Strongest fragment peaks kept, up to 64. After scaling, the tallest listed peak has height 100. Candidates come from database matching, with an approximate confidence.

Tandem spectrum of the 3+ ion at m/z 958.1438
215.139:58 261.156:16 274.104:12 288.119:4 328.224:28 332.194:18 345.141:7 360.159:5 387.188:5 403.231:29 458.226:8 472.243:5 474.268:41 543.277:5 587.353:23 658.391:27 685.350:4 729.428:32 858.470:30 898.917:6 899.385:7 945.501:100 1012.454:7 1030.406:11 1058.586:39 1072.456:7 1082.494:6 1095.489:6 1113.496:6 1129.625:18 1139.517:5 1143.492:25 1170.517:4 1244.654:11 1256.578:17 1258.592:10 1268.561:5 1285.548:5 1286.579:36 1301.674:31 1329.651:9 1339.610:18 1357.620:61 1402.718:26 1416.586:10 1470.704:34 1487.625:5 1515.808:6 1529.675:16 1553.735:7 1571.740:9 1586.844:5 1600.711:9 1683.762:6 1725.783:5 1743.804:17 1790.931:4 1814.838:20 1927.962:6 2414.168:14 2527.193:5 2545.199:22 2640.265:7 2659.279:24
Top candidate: TLLMDEQNHGFALTGDALSEAAIAAANK, probability 99%
Formula: C123H198N34O43S
Monoisotopic mass: 2871.4073 Da
Precursor error: +0.8 ppm
Matched intensity: 80%
From protein: Cytidine deaminase (cdd, A0A7H8UF76)
Position in protein: 174-201
Species: Enterobacter cloacae
Stretches of unproven order: T1-L2, D5-H9, N27-K28
Assignments: b2 (215.139), y2 (261.156), internal TGD (274.104), internal SEA (288.119), b3 (328.224), y3 (332.194), internal TGDA (345.141), internal LMD (360.159), internal LTGD (387.188), y4 (403.231), y5 (474.268), y6 (587.353), y7 (658.391), y8 (729.428), y9 (858.470), b17-H2O++ (898.917), y10 (945.501), y11 (1058.586), b9 (1082.494), y12 (1129.625), b10 (1139.517), y13 (1244.654), a11 (1258.592), b11 (1286.579), y14 (1301.674), y26++ (1329.651), b12-H2O (1339.610), b12 (1357.620), y15 (1402.718), b13 (1470.704), y16 (1515.808), b14-H2O (1553.735), y17 (1586.844), b16-H2O (1725.783), b16 (1743.804), y19 (1790.931), b17 (1814.838), y24 (2414.168), y25-H2O (2527.193), y25 (2545.199), y26-H2O (2640.265)

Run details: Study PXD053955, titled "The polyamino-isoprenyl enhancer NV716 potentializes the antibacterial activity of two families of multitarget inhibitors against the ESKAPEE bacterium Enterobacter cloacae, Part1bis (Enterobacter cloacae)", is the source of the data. Organism: Enterobacter cloacae. Experimental condition: strain: ATCC 23355; material: cell lysate; extract: streptavidin enrichment of click-labelled proteins. The digestion used trypsin. Measurements were performed with Q Exactive Plus as the instrument. Note that fragments of known charge are reported as if singly charged.